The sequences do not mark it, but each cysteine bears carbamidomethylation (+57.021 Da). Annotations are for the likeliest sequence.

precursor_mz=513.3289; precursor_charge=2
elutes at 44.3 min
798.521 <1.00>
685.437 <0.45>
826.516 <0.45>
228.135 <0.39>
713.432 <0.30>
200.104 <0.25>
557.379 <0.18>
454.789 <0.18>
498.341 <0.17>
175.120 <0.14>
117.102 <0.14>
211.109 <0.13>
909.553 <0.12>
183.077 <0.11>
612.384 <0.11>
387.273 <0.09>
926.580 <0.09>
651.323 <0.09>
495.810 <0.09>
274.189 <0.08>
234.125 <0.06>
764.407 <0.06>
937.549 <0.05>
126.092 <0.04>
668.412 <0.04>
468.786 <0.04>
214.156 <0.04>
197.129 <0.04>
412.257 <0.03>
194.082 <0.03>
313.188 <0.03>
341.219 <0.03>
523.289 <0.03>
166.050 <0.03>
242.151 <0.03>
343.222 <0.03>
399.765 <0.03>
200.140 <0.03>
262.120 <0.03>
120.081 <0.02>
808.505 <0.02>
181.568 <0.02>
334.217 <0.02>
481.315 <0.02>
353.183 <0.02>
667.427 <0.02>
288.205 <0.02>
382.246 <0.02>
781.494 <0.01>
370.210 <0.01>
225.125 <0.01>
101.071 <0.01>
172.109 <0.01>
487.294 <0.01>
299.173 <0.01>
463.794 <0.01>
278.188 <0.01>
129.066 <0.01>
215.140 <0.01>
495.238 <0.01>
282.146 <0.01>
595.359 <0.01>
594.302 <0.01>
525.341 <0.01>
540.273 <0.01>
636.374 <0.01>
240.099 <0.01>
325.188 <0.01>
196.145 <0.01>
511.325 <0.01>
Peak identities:
y1 175.120
y2 274.189
y3 387.273
y4 557.379
y5 685.437
y5++ 343.222
y6 798.521
y6++ 399.765
y7 926.580
y7++ 463.794
b2 228.135
b3 341.219
y5-NH3 668.412
y6-NH3 781.494
y7-NH3 909.553
b2-NH3 211.109
a2 200.140
internal QI-CO 214.156
internal QI 242.151
internal QK(ac) 299.173
internal QIQ 370.210
internal IQK(ac) 412.257
internal QK(ac)LV 511.325
internal IQK(ac)L 525.341
imm(Q) 101.071
imm(K(ac)-NH3) 126.092
Plausible peptides:
1. VQIQK(ac)LVR 0.99
PTMs: acetylation on K5 | Chemical formula: C46H84N14O12 | Monoisotopic mass: 1024.6393 Da | Mass error: +3.8 ppm | Explained intensity: 54% | Bonds covered: 7 of 7 | From protein: Glucokinase-1 (GLK1, P17709) | Protein positions: 405-412 | Organism: Saccharomyces cerevisiae

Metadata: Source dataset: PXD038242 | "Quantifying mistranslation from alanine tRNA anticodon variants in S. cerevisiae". The sample material stems from Saccharomyces cerevisiae. Recorded for this sample: material: cells; medium: medium lacking leucine and uracil. Protease used: trypsin. Spectra were acquired by HCD fragmentation; the instrument was Orbitrap Eclipse.